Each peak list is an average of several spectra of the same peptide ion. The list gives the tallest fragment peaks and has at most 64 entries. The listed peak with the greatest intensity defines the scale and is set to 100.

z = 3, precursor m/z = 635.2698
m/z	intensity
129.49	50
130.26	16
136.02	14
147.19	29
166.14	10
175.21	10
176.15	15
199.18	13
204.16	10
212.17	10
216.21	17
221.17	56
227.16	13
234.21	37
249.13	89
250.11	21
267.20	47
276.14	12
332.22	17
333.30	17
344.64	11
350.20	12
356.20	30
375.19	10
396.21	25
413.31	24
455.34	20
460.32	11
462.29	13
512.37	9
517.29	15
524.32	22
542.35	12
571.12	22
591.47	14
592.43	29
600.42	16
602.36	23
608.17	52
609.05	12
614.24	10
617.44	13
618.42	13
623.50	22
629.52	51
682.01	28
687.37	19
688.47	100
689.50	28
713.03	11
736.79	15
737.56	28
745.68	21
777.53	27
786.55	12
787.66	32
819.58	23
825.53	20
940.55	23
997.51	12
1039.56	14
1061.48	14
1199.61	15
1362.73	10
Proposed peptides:
1. EHM[+15.9949]QYC[+57.0215]VDHPEEVSK [99%]
Molecular formula: C79H118N22O29S2; Intensity explained: 51%; Cleavages seen: 12 of 14
Peak annotations: y6 (688.47), b2-H2O (249.13), p-H2O³⁺ (629.52), b2 (267.20), y2 (234.21), y1 (147.19), y11²⁺ (682.01), y6 13C (689.50), b12-H2O²⁺ (777.53), b3-H2O (396.21), y7²⁺ (413.31), y13²⁺ (819.58), y8 (940.55), y7 (825.53), b5-H2O (687.37), y3 (333.30), y2-H2O (216.21), y10 (1199.61), imm Y (136.02), b8-H2O (1061.48), y5 (591.47), y9 (1039.56), y4 (462.29), y7³⁺ (276.14), b12²⁺ (786.55), b4 (542.35), b11-H2O²⁺ (713.03), y11 (1362.73)

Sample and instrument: Species of origin: Zea mays. The technique used to fragment the peptides was HCD. Fragment m/z values are accurate only to about 0.5.